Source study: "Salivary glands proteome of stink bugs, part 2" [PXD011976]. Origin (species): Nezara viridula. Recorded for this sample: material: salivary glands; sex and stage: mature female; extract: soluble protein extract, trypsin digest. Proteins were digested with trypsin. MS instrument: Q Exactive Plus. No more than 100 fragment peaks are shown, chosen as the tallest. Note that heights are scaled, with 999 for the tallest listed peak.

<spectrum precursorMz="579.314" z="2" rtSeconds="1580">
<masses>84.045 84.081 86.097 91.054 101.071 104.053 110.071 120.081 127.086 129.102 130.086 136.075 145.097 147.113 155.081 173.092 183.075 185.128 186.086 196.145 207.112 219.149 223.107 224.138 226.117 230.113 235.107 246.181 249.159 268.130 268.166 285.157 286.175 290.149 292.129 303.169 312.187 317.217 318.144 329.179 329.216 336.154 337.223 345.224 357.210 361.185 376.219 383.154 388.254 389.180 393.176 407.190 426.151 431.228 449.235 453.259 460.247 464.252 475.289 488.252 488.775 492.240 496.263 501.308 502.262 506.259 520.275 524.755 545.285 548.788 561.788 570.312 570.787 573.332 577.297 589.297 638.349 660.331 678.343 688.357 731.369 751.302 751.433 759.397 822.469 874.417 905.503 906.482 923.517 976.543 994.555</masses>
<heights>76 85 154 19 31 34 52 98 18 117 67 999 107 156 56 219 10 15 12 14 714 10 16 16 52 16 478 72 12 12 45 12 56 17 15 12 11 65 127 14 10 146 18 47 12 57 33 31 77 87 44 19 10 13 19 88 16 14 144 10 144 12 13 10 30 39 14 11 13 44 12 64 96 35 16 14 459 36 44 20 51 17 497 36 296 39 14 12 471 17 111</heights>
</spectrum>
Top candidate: YATALYSAAVK
Conf.: 99%
Mods: none
Calculated mass: 1156.6128 Da
Protein: Oligomycin sensitivity conferral protein (NEZAVI_LOCUS1067, A0A9P0H1H8)
Residues: 35-45
Measured neutral mass: 1156.613 Da
Assigned peaks:
imm(K-NH3): 84.081
imm(L/I): 86.097
y1-H2O: 129.102
y1-NH3: 130.086
imm(Y): 136.075
int AT-CO: 145.097
y1: 147.113
int AT-H2O: 155.081
int AT: 173.092
int AL: 185.128
a2: 207.112
int SAA: 230.113
b2: 235.107
y2: 246.181
int TAL-H2O: 268.166
int TAL: 286.175
y3: 317.217
b3-H2O: 318.144
int SAAV: 329.179
b3: 336.154
int ATAL: 357.210
y7^2: 376.219
y4: 388.254
b4-H2O: 389.180
int YSAA: 393.176
b4: 407.190
int TALY: 449.235
y9-H2O^2: 453.259
y5: 475.289
y10-H2O^2: 488.775
b5-H2O: 502.262
b5: 520.275
p-H2O^2: 570.312
y6: 638.349
y7: 751.433
y8: 822.469
y9-H2O: 905.503
y9-NH3: 906.482
y9: 923.517
y10-H2O: 976.543
y10: 994.555